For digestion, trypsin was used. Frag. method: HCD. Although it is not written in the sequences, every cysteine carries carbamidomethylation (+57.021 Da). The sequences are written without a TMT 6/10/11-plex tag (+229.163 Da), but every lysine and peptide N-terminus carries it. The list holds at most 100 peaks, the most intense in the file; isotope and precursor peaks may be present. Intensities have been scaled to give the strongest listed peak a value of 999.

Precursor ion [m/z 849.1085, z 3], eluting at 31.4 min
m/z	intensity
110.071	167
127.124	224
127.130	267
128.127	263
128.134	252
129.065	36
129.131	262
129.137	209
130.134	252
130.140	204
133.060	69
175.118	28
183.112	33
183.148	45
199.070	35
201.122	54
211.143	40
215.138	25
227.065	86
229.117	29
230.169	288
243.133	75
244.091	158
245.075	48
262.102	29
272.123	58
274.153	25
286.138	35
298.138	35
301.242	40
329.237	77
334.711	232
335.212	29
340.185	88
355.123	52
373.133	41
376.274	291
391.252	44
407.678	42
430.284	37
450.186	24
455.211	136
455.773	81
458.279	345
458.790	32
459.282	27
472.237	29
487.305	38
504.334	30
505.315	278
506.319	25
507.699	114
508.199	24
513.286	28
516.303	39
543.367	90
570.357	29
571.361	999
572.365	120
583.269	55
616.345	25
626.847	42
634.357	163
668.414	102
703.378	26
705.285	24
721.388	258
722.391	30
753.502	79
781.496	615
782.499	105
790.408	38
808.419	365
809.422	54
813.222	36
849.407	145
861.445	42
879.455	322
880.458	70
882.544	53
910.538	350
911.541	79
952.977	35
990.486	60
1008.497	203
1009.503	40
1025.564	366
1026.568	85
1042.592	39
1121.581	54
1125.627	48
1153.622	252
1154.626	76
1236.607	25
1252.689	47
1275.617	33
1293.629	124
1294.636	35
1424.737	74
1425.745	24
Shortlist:
1) VELPLEDQVGDLEASSEEK - 0.99
Molecular formula: C104[13C]8H183N23[15N]2O41; Calculated monoisotopic mass: 2544.3212 Da; Matched intensity: 86%; Cleavages seen: 18 of 18; Stretches of unproven order: none
Interpreted peaks: 376.274 y1, 505.315 y2, 634.357 y3, 721.388 y4, 808.419 y5, 879.455 y6, 1008.497 y7, 1121.581 y8, 1236.607 y9, 1293.629 y10, 329.237 b1, 458.279 b2, 571.361 b3, 668.414 b4, 781.496 b5, 910.538 b6, 1025.564 b7, 1153.622 b8, 1252.689 b9, 1424.737 b11, 487.305 y2-H2O, 616.345 y3-H2O, 703.378 y4-H2O, 790.408 y5-H2O, 861.445 y6-H2O, 990.486 y7-H2O, 1275.617 y10-H2O, 301.242 a1, 430.284 a2, 543.367 a3, 753.502 a5, 882.544 a6, 1125.627 a8, 183.148 LP-CO internal, 201.122 DL-CO internal, 211.143 LP internal, 215.138 EL-CO internal, 227.065 ED-H2O internal, 229.117 DL internal, 243.133 EL internal, 244.091 DQ internal, 245.075 ED internal, 272.123 VGD internal, 286.138 GDL internal, 340.185 ELP internal, 355.123 EDQ-H2O internal, 373.133 EDQ internal, 455.211 PLED internal, 583.269 PLEDQ internal, 230.169 whole tag, 127.124 reporter, 127.130 reporter, 128.127 reporter, 128.134 reporter, 129.131 reporter, 129.137 reporter, 130.134 reporter, 130.140 reporter, 459.282 b2 13C, 506.319 y2 13C, 572.365 b3 13C, 722.391 y4 13C, 782.499 b5 13C, 809.422 y5 13C, 880.458 y6 13C, 911.541 b6 13C, 1009.503 y7 13C, 1026.568 b7 13C, 1154.626 b8 13C, 1294.636 y10 13C, 1425.745 b11 13C